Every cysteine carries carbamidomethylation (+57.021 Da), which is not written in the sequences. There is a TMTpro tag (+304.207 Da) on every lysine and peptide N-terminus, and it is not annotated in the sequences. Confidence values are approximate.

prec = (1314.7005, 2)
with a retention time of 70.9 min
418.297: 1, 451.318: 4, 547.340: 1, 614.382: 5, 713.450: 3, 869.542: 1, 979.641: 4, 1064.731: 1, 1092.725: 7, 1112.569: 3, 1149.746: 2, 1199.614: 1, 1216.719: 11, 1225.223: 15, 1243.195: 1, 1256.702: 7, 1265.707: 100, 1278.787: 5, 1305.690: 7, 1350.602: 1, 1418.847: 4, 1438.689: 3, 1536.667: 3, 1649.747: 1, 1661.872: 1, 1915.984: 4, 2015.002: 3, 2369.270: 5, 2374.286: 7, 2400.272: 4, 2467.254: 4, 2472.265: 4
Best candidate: IEKIGEGT[Phospho]Y[Phospho]GVVYK
Conf.: 0.99
Share of listed intensity explained: 72%
Backbone bonds with an ion: 11 of 13
Species: Homo sapiens
Neutral mass: 2627.386 Da
Stretches of unproven order: G7-T8, G10-V11
Fragment annotation: 418.297 -> b1, 451.318 -> y1, 547.340 -> b2, 614.382 -> y2, 713.450 -> y3, 869.542 -> y5, 979.641 -> b3, 1064.731 -> a4, 1092.725 -> b4, 1112.569 -> y6, 1149.746 -> b5, 1265.707 -> prec-98^2, 1278.787 -> b6, 1305.690 -> prec-18^2, 1350.602 -> y8, 1418.847 -> b8-98, 1438.689 -> y10-98, 1536.667 -> y10, 1649.747 -> y11, 1661.872 -> b9-98, 2015.002 -> b12

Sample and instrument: Taxonomy: Homo sapiens. Urea lysis, reduction/alkylation, trypsin digestion, TMTpro labelling; pTyr immunoprecipitation or high-pH reversed-phase fractionation with IMAC phosphopeptide enrichment; nanoLC-MS/MS on a Q Exactive HF-X, top-20 DDA. Recorded for this sample: strain: NCI-H358; material: cells; mixed: parental and AMG510-resistant cells, untreated or AMG510-treated, 3 replicates each. Digestion protease: trypsin.